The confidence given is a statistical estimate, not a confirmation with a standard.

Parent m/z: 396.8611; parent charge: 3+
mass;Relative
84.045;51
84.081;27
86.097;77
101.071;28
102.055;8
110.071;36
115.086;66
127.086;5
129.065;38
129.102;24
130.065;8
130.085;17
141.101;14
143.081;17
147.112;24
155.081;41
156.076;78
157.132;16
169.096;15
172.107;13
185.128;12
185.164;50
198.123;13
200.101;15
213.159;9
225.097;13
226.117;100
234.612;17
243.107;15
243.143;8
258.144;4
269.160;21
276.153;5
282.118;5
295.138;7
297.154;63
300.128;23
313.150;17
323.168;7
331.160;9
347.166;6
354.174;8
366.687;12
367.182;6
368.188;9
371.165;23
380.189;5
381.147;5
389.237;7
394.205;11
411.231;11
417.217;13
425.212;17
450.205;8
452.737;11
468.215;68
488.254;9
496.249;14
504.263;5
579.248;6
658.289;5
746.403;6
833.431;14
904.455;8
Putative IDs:
1. AGAPGAAPQPAGSH (99%)
Calculated monoisotopic mass: 1187.5683 Da
Intensity explained: 55%
Bond coverage: 11 of 13
Protein match: Cytochrome ubiquinol oxidase subunit I (NITMOv2_3643, A0A0K2GGF2)
Position in protein: 621-634
Precursor neutral mass: 1187.561 Da
Ion assignments: internal GAP = 226.117, y1 = 156.076, y5 = 468.215, b4 = 297.154, immonium Q-NH3 = 84.045, b2 = 129.065, immonium H = 110.071, a2 = 101.071, y4 = 371.165, y3 = 300.128, a4 = 269.160, b6 = 425.212, y5++ = 234.612, internal PAGS = 313.150, y2 = 243.107, b3 = 200.101, b7 = 496.249, a3 = 172.107, y2-H2O = 225.097, internal APQP = 394.205, internal AAPQ = 368.188, b5 = 354.174, y5-H2O = 450.205, internal PQP = 323.168, y6-NH3 = 579.248, y7++ = 347.166, y3-H2O = 282.118

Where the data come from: Sample: Nitrospira moscoviensis. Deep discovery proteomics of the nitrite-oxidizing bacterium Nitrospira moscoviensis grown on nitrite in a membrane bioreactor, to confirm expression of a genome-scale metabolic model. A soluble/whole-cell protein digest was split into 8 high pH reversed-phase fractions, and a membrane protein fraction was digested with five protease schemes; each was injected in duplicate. Sample conditions: run type: fraction series; strain: M-1; genome: NZ_CP011801.1; material: cells; medium: NOB mineral salts medium with nitrite; setting: membrane bioreactor, steady state; extract: soluble protein fraction, high pH reversed-phase fractionated; fraction: high pH fraction 2. Digestion protease: trypsin. Spectra were acquired on Q Exactive.